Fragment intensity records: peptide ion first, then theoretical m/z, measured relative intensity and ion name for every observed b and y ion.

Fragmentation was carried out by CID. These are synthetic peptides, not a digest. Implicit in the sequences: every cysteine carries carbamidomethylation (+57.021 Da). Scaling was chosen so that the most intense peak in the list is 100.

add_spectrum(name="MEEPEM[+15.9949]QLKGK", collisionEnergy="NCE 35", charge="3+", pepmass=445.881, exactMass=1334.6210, msms=[(204.1343, 3, "y2"), (261.0904, 35, "b2"), (332.2292, 2, "y3"), (360.7073, 9, "y6(2+)"), (390.1329, 16, "b3"), (425.2286, 14, "y7(2+)"), (473.7549, 77, "y8(2+)"), (487.1857, 4, "b4"), (538.2762, 90, "y9(2+)"), (573.3719, 2, "y5"), (595.2650, 6, "b10(2+)"), (602.7975, 100, "y10(2+)"), (616.2283, 3, "b5")])

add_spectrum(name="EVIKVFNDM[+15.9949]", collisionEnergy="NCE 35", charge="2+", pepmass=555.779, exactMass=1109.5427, msms=[(166.0532, 8, "y1"), (229.1183, 12, "b2"), (281.0802, 35, "y2"), (342.2024, 9, "b3"), (395.1231, 100, "y3"), (415.7422, 2, "b7(2+)"), (441.7231, 16, "y7(2+)"), (470.2973, 11, "b4"), (473.2556, 1, "b8(2+)"), (491.2573, 5, "y8(2+)"), (542.1915, 73, "y4"), (569.3657, 12, "b5"), (641.2599, 70, "y5"), (716.4341, 24, "b6"), (769.3549, 67, "y6"), (830.4771, 25, "b7"), (882.4390, 31, "y7"), (945.5040, 10, "b8")])

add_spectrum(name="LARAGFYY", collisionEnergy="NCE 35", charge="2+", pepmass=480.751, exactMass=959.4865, msms=[(182.0812, 43, "y1"), (185.1284, 4, "b2"), (341.2296, 9, "b3"), (345.1445, 28, "y2"), (390.2136, 17, "b7(2+)"), (412.2667, 3, "b4"), (469.2881, 5, "b5"), (616.3566, 31, "b6"), (620.2715, 5, "y5"), (776.3726, 11, "y6"), (779.4199, 100, "b7"), (847.4097, 2, "y7")])

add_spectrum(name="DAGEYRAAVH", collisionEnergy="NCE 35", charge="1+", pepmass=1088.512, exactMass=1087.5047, msms=[(397.2194, 2, "y4"), (692.2998, 5, "b6"), (716.3839, 37, "y6"), (763.3369, 2, "b7"), (834.3741, 4, "b8"), (902.4479, 2, "y8"), (933.4424, 22, "b9"), (973.4850, 100, "y9")])

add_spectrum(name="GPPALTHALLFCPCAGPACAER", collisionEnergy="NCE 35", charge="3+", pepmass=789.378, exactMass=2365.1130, msms=[(352.1632, 2, "y6(2+)"), (375.1987, 4, "y3"), (380.6740, 1, "y7(2+)"), (429.7452, 1, "b9(2+)"), (486.2873, 5, "b10(2+)"), (496.2079, 3, "y9(2+)"), (535.2293, 7, "y4"), (537.3031, 2, "b6"), (544.7343, 100, "y10(2+)"), (559.8215, 19, "b11(2+)"), (606.2664, 1, "y5"), (624.7496, 96, "y11(2+)"), (639.8368, 55, "b12(2+)"), (674.3621, 4, "b7"), (688.3632, 6, "b13(2+)"), (698.2838, 27, "y12(2+)"), (703.3192, 25, "y6"), (745.3992, 6, "b8"), (754.8258, 29, "y13(2+)"), (760.3406, 40, "y7"), (768.3785, 12, "b14(2+)"), (803.8971, 17, "b15(2+)"), (811.3678, 3, "y14(2+)"), (831.3777, 14, "y8"), (832.4078, 27, "b16(2+)"), (846.8864, 2, "y15(2+)"), (858.4832, 18, "b9"), (915.4158, 2, "y16(2+)"), (916.4528, 4, "b18(2+)"), (965.9397, 2, "y17(2+)"), (971.5673, 32, "b10"), (991.4084, 5, "y9"), (996.4681, 9, "b19(2+)"), (1022.4817, 2, "y18(2+)"), (1031.9866, 4, "b20(2+)"), (1058.0002, 2, "y19(2+)"), (1088.4612, 77, "y10"), (1096.5079, 7, "b21(2+)"), (1106.5266, 10, "y20(2+)"), (1118.6357, 47, "b11"), (1248.4918, 15, "y11"), (1278.6664, 35, "b12"), (1395.5602, 2, "y12")])

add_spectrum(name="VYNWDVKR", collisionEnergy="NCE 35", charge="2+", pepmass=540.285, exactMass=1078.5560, msms=[(175.1190, 12, "y1"), (259.1583, 1, "y4(2+)"), (263.1390, 20, "b2"), (303.2139, 9, "y2"), (352.1979, 5, "y5(2+)"), (377.1819, 14, "b3"), (402.2823, 22, "y3"), (409.2194, 71, "y6(2+)"), (453.2294, 3, "b7(2+)"), (490.7511, 98, "y7(2+)"), (517.3093, 53, "y4"), (563.2612, 3, "b4"), (678.2882, 8, "b5"), (703.3886, 49, "y5"), (777.3566, 4, "b6"), (817.4315, 100, "y6"), (905.4516, 4, "b7"), (980.4948, 6, "y7")])

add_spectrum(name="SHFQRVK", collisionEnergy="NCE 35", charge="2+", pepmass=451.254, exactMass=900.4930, msms=[(147.1128, 3, "y1"), (225.0982, 64, "b2"), (246.1812, 2, "y2"), (328.6668, 6, "b5(2+)"), (339.2083, 1, "y5(2+)"), (372.1666, 18, "b3"), (378.2010, 13, "b6(2+)"), (402.2823, 8, "y3"), (407.7378, 25, "y6(2+)"), (500.2252, 2, "b4"), (530.3409, 27, "y4"), (656.3263, 5, "b5"), (677.4093, 100, "y5"), (755.3947, 11, "b6")])

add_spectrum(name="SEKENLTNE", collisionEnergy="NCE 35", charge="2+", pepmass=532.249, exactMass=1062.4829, msms=[(217.0819, 25, "b2"), (262.1034, 44, "y2"), (345.1768, 13, "b3"), (363.1510, 75, "y3"), (401.7007, 12, "b7(2+)"), (424.2114, 10, "y7(2+)"), (458.7222, 63, "b8(2+)"), (474.2195, 13, "b4"), (476.2351, 21, "y4"), (488.7327, 12, "y8(2+)"), (588.2624, 21, "b5"), (590.2780, 8, "y5"), (701.3464, 100, "b6"), (719.3206, 17, "y6"), (802.3941, 88, "b7"), (847.4156, 60, "y7"), (916.4371, 33, "b8")])